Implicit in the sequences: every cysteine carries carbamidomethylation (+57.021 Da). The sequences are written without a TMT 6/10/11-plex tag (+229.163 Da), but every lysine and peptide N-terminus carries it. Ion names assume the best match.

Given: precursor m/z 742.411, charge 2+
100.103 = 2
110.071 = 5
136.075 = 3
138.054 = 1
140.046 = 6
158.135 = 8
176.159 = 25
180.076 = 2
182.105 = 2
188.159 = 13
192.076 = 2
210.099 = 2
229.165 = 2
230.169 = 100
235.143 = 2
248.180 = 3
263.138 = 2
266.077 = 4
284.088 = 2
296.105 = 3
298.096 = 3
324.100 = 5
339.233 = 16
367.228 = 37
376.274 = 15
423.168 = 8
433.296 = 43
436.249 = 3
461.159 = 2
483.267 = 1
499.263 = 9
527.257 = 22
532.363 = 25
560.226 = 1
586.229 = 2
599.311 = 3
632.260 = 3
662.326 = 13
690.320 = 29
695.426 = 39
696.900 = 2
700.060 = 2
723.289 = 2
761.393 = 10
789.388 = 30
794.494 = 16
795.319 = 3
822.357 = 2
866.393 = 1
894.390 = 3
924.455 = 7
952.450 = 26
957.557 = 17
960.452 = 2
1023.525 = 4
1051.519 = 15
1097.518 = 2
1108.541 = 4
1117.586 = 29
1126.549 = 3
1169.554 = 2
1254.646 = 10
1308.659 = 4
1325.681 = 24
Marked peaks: y(1) at 376.274; y(2) at 433.296; y(3) at 532.363; y(4) at 695.426; y(5) at 794.494; y(6) at 957.557; y(7) at 1117.586; b(1) at 367.228; b(2) at 527.257; b(3) at 690.320; b(4) at 789.388; b(5) at 952.450; b(6) at 1051.519; b(7) at 1108.541; a(1) at 339.233; a(2) at 499.263; a(3) at 662.326; a(4) at 761.393; a(5) at 924.455; a(6) at 1023.525; int(YV-CO) at 235.143; int(YV) at 263.138; int(CY-CO) at 296.105; int(CY) at 324.100; int(CYV) at 423.168; int(CYVY) at 586.229; imm(H) at 110.071; imm(Y) at 136.075; cleaved tag at 230.169
Best hit: HCYVYVGK
Estimated confidence: confident
Mods: only the fixed ones | Intensity explained: 78% | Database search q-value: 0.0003 | Protein: Gelsolin-like domain-containing protein (NEMVEDRAFT_v1g243391, A7S7K4) | Position in protein: 315-322 | Taxon: Nematostella vectensis

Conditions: Sample organism: Nematostella vectensis. The sample: material: decellularized mesoglea (extracellular matrix). Proteins were cut into peptides with trypsin. MS instrument: Q Exactive.